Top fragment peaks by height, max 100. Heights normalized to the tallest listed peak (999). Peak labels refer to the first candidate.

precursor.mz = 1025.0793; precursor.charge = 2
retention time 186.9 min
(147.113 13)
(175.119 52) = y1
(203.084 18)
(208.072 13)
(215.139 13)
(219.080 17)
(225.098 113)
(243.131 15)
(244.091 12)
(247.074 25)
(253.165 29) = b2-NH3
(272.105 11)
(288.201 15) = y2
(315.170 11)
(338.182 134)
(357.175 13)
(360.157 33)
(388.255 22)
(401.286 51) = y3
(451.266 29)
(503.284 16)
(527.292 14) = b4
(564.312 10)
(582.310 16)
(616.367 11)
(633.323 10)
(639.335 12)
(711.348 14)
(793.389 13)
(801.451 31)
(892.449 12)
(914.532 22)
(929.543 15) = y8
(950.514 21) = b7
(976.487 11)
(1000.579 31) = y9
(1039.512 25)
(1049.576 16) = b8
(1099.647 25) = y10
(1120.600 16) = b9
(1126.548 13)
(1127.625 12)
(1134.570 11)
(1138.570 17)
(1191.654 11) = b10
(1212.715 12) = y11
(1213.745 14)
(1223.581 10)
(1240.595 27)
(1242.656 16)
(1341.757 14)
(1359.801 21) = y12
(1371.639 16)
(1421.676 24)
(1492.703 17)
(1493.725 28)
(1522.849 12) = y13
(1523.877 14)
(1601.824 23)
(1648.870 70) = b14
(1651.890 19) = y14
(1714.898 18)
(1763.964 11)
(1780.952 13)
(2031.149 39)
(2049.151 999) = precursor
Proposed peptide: LRQEYFLVAATLQDIIR (confidence 99%)
Formula: C94H153N25O26; Mass error: +1.1 ppm; Share of listed intensity explained: 58%; Bond coverage: 11 of 16; Residues the ladder does not order: L1-Q3, T11-D14

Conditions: Species: Schistosoma mansoni. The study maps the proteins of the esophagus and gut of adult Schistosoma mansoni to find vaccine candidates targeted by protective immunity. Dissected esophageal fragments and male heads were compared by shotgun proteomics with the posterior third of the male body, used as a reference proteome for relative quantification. Sample details: material: male posterior third (back end); time: adult, 45 days after mouse infection; sex: male. Proteins were proteolysed with trypsin.